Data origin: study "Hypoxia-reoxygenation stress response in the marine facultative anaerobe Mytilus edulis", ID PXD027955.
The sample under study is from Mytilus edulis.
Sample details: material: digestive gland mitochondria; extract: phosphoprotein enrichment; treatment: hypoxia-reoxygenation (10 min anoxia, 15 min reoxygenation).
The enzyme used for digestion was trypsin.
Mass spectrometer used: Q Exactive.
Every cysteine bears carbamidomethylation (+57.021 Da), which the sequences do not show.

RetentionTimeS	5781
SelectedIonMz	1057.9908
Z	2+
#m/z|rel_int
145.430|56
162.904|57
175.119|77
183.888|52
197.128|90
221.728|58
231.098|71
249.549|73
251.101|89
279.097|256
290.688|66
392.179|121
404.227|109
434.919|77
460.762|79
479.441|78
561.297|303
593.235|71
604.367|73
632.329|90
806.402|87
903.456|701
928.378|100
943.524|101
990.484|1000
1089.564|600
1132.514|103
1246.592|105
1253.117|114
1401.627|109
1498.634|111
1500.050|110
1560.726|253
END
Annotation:
ion	m/z
y1+ +R	175.119
y5+	561.297
y6+ +A	632.329
y8+ +SS	806.402
y9+ +P	903.456
y10+ +S	990.484
y11+ +V	1089.564
y15+	1560.726
b2+ +DY	279.097
b3+ +L	392.179
a2+	251.101
First choice: DYLYNEDLVSPSSAPTTSR 0.90
Modified residues: none
Chemical formula: C91H139N23O35
Calculated monoisotopic mass: 2113.9804 Da
Error: -6.3 ppm
Intensity explained: 66%
Cleavages seen: 10 of 18
Protein match: Uncharacterized protein (MEDL_40142, A0A8S3SZ90)
Location: 533-551
Organism: Mytilus edulis
Observed mass: 2113.967 Da
Residues whose order the peaks leave open: D1-Y2, N5-L8, P15-S18